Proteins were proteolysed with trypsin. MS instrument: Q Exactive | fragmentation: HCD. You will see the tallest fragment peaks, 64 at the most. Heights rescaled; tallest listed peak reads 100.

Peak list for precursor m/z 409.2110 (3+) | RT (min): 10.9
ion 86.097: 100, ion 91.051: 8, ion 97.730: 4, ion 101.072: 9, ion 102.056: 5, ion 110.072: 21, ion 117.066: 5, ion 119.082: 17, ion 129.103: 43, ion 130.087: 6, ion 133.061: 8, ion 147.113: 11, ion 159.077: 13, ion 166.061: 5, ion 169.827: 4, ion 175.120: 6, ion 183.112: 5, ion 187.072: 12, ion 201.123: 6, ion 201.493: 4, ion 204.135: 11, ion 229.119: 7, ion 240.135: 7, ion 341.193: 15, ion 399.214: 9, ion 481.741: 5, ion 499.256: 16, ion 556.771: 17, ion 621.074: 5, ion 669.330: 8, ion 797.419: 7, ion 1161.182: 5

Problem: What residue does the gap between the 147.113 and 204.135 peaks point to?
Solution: Peak-to-peak difference 57.022; matches glycine (G), residue mass 57.021.

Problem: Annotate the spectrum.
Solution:
| m/z | ion |
|---|---|
| 147.113 | y1+ +K |
| 204.135 | y2+ +G |
| 341.193 | y3+ +H |
| 669.330 | y6+ +NDV |
| 399.214 | y7++ +K |
| 499.256 | y9++ +AE |
| 556.771 | y10++ +D |
| 229.119 | b2+ +ID |
| 129.103 | y1-H2O+ |
| 130.087 | y1-NH3+ |
| 201.123 | a2+ |
| 159.077 | DA-CO internal |
| 187.072 | DA internal |
| 86.097 | imm(L/I) |
| 102.056 | imm(E) |
| 110.072 | imm(H) |

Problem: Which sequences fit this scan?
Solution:
* IDAEKNDVHGK, probability 0.99

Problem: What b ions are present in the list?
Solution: b2.

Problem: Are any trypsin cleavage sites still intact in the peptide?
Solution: missed=1; after K5.

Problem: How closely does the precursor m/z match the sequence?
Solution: The theoretical value, m/z 409.2106, yields a relative error of +1.1 ppm.